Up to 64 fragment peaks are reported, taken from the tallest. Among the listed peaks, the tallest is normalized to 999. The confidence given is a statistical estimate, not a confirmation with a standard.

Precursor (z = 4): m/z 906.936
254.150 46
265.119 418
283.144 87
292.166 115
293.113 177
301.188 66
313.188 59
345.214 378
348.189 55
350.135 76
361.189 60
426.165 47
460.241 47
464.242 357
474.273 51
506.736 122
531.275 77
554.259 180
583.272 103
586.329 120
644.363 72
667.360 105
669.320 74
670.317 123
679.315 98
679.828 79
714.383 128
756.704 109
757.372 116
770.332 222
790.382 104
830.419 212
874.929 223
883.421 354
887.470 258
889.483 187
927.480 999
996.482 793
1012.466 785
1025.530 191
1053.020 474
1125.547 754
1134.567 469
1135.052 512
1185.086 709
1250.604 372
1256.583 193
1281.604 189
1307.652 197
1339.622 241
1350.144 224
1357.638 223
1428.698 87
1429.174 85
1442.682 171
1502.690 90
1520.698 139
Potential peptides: {"KYFDSELELMTYINENWDRLHPGELADTPK": 0.99}
Formula: C163H242N40O52S
Theoretical neutral mass: 3623.7242 Da
Share of listed intensity explained: 75%
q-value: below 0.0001
Source protein: Metal-response element-binding transcription factor 2 (Mtf2, Q02395)
Location: 284-313
Taxon: Mus musculus
Neutral mass: 3623.715 Da
Matched peaks: y(3) at 345.214, y(4) at 460.241, y(5) at 531.275, y(6) at 644.363, y(8) at 830.419, y(9) at 927.480, y(9)++ at 464.242, y(12)++ at 667.360, y(15)++ at 874.929, y(17)++ at 996.482, y(18)++ at 1053.020, y(19)++ at 1134.567, y(19)+++ at 756.704, y(20)++ at 1185.086, y(20)+++ at 790.382, y(21)++ at 1250.604, b(2) at 292.166, b(4) at 554.259, b(6) at 770.332, b(7) at 883.421, b(8) at 1012.466, b(8)++ at 506.736, b(9) at 1125.547, b(10) at 1256.583, b(11) at 1357.638, b(11)++ at 679.315, b(12) at 1520.698, b(11)-H2O at 1339.622, b(11)-H2O++ at 670.317, b(12)-H2O at 1502.690, int(TY) at 265.119, int(FDS) at 350.135, int(YFD) at 426.165, int(PGELAD) at 583.272

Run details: Sample source (organism): Mus musculus. The study asks how the Xist-binding protein SPEN mediates gene silencing during X-chromosome loss of activity in mouse embryos and embryonic stem cells. Proteomics after GFP-trap pull-down from nuclear extracts was used to identify protein partners of SPEN's SPOC domain. Nuclear extracts from 50 million cells, sonication and Benzonase digestion, overnight GFP-trap magnetic agarose immunoprecipitation, five washes. The sample: material: nuclear extract; extract: GFP-trap immunoprecipitate. The proteins underwent trypsin digestion. Instrument used: Q Exactive HF-X. Fragmentation used: HCD.